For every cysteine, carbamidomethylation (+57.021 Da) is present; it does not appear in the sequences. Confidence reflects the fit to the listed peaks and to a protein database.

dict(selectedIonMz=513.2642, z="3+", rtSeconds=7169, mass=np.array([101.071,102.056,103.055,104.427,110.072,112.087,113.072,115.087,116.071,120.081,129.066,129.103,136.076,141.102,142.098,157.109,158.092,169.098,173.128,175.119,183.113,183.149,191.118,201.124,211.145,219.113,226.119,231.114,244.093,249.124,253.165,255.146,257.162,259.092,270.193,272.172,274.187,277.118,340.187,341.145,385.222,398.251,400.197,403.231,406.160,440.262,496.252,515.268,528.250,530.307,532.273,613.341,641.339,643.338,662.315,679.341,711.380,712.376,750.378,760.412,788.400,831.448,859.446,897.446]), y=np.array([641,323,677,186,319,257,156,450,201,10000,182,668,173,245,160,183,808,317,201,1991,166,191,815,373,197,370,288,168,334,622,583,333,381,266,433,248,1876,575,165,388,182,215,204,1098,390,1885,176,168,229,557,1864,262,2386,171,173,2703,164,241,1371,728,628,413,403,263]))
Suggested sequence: LRQDQFAFEEVR
Probability correct: 0.99
Modified residues: none; Chemical formula: C68H104N20O21; Theoretical neutral mass: 1536.7685 Da; Matched intensity: 78%; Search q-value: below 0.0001; From protein: ABC transporter, ATP-binding protein YbiT (L490_2851, A0ABR4RD17); Protein positions: 69-80; Protein's organism: Bordetella bronchiseptica; Precursor neutral mass: 1536.771 Da
Peak labels: {"y1": 175.119, "y2": 274.187, "y3": 403.231, "y4": 532.273, "y5": 679.341, "y6": 750.378, "y7": 897.446, "b2": 270.193, "b3": 398.251, "b5": 641.339, "b6": 788.400, "b7": 859.446, "y1-H2O": 157.109, "y1-NH3": 158.092, "y2-NH3": 257.162, "y3-H2O": 385.222, "y5-NH3": 662.315, "b2-NH3": 253.165, "b3-NH3++": 191.118, "b4-NH3": 496.252, "a5": 613.341, "a6": 760.412, "a7": 831.448, "int. FA": 219.113, "int. QD": 244.093, "int. FE-CO": 249.124, "int. EE": 259.092, "int. FE": 277.118, "int. RQD": 400.197, "int. FEE": 406.160, "int. RQDQ": 528.250, "imm(Q)": 101.071, "imm(E)": 102.056, "imm(R-NH3)": 112.087, "imm(F)": 120.081}

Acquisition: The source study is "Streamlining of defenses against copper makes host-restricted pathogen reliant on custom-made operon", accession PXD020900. The sample material stems from Bordetella bronchiseptica. Conditions of this sample: material: cells; medium: Stainer-Scholte medium. Proteins were subjected to digestion with trypsin. Spectra were acquired on Q Exactive.